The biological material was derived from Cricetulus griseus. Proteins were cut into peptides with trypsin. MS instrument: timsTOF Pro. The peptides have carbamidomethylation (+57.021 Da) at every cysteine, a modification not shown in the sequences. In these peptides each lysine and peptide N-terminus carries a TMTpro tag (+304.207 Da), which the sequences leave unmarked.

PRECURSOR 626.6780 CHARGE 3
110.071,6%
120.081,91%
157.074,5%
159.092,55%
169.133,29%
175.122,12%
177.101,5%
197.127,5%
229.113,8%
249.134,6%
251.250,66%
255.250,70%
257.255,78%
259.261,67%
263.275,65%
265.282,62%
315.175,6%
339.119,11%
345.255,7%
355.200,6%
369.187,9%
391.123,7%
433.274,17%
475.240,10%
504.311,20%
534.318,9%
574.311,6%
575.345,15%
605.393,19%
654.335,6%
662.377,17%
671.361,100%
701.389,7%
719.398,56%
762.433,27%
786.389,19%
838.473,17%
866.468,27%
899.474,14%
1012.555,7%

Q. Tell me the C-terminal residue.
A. Arginine (R).

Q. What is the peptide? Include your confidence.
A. QAASGFLLDPVWNR - 0.99

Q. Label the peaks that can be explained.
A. [(120.081, "F immonium"), (159.092, "W immonium"), (169.133, "internal-PV-28"), (175.122, "y1"), (197.127, "internal-PV"), (433.274, "b1"), (475.240, "y3"), (504.311, "b2"), (574.311, "y4"), (575.345, "b3"), (654.335, "y5-17"), (662.377, "b4"), (671.361, "y5"), (701.389, "b5-18"), (719.398, "b5"), (786.389, "y6"), (838.473, "a6"), (866.468, "b6"), (899.474, "y7"), (1012.555, "y8")]